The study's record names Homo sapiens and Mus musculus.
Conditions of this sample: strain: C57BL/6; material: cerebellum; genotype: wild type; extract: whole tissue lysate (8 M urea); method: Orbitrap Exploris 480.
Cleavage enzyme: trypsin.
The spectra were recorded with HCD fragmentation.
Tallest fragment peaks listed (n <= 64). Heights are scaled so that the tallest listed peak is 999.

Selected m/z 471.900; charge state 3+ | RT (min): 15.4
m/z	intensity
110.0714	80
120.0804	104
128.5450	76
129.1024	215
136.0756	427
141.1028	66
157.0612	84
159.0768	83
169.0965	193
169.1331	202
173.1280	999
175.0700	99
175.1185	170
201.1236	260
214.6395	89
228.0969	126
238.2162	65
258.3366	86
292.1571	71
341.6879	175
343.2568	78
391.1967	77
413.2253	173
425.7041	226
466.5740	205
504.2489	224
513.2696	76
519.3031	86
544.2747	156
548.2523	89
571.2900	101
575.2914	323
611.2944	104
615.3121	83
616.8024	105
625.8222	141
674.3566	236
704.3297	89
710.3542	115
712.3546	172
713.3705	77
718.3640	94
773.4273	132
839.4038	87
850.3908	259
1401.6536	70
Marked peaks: 175.12 y1+, 504.25 y5+, 575.29 y6+, 704.33 y7+, 544.27 y10++, 625.82 y11++, 611.29 b4+, 710.35 b5+, 839.40 b6+, 616.80 y11-H2O++, 136.08 Imm-Y
Match: YYRQVEAGNTGR
Confidence in the match: 99%
Mods: none
Formula: C60H92N20O20
Theoretical neutral mass: 1412.6797 Da
Intensity explained: 27%
Cleavages seen: 7 of 11
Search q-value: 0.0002
Protein's organism: Mus musculus
Measured neutral mass: 1412.678 Da
Residues the ladder does not order: R3-Q4, G8-G11